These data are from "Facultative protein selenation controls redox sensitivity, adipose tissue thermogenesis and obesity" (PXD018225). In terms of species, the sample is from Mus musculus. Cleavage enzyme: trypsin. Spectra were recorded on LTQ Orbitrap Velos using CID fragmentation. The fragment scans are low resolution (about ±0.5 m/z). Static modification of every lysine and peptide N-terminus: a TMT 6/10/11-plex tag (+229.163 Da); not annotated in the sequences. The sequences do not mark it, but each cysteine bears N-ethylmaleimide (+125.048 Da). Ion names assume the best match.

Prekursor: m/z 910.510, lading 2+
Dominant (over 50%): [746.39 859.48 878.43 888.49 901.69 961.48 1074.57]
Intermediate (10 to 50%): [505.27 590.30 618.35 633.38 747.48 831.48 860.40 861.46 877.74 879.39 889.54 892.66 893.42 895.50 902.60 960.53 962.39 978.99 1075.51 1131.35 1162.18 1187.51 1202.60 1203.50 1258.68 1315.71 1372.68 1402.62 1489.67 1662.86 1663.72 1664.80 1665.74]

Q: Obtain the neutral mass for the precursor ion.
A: The m/z less the proton mass (1.00728), all multiplied by 2, is 1819.005 Da.

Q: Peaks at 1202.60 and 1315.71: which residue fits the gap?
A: Taking the difference yields 113.11, in agreement with leucine or isoleucine (L/I), residue mass 113.08.

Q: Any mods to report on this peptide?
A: No, there is none to report.

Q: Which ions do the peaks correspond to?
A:
- 633.38: y6
- 860.40: y8 +NI
- 961.48: y9 +T
- 1074.57: y10 +I
- 1202.60: y11 +Q
- 1315.71: y12 +L
- 1402.62: y13 +S
- 1489.67: y14 +S
- 505.27: b3 +TSS
- 618.35: b4 +L
- 859.48: b6 +QI
- 960.53: b7 +T
- 1187.51: b9 +NI
- 1258.68: b10 +A
- 1372.68: b11 +N
- 590.30: a4
- 831.48: a6
- 746.39: y7 or b5
- 901.69: prec-H2O++
- 861.46: y8 13C
- 962.39: y9 13C
- 1075.51: y10 13C
- 1203.50: y11 13C

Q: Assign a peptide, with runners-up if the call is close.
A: {"TSSLQITNIANATTR": 0.99}

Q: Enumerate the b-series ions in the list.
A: b3, b4, b6, b7, b9, b10 and b11.

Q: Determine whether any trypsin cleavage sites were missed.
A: None were missed.

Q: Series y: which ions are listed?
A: y6, y8, y9, y10, y11, y12, y13 and y14.